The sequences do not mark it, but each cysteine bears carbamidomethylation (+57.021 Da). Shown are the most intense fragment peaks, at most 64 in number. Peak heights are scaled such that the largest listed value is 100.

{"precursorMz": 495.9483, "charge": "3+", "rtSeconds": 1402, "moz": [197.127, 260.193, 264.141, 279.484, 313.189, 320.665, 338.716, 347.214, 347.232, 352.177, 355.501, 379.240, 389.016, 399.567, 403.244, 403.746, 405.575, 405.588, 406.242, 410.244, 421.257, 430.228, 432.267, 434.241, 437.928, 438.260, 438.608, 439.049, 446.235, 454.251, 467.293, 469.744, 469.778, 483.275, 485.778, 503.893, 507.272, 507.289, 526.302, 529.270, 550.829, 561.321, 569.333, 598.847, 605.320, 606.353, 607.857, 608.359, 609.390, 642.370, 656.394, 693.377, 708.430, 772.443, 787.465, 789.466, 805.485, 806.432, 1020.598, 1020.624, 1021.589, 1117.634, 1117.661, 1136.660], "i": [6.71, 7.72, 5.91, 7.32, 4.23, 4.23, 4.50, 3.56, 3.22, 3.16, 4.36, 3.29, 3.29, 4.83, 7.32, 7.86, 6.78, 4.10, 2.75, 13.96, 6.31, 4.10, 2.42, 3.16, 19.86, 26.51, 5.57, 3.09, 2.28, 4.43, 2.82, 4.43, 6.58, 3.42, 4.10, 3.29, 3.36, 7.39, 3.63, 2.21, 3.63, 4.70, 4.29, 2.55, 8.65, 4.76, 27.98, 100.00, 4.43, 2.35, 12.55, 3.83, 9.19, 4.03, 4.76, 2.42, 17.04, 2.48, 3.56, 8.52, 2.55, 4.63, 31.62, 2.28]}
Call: SSPPPSKPVYVSIK
Match confidence: 0.99
Modifications: none
Calculated monoisotopic mass: 1484.8239 Da
Error: -0.5 ppm
Cleavages seen: 9 of 13
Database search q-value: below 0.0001
Measured neutral mass: 1484.823 Da
Order not shown by the fragments: V9-V11, I13-K14
Matched peaks: y2 (260.193), internal PSK (313.189), y3 (347.232), y7++ (403.244), y11+++ (405.575), y12+++ (437.928), y12+++ 13C (438.260), y8++ (467.293), internal PPPSK (507.289), y10-NH3++ (550.829), y11-H2O++ (598.847), b12-NH3++ (605.320), y11++ (607.857), y12++ (656.394), y6 (708.430), y7-H2O (787.465), y7 (805.485), y9 (1020.598), y10 (1117.661)

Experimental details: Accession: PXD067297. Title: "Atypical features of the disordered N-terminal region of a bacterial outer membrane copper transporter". The sample analysed here came from Caulobacter vibrioides NA1000. The sample: strain: NA1000; medium: PYE. The protein sample was treated with trypsin for digestion. Acquisition instrument: timsTOF Pro.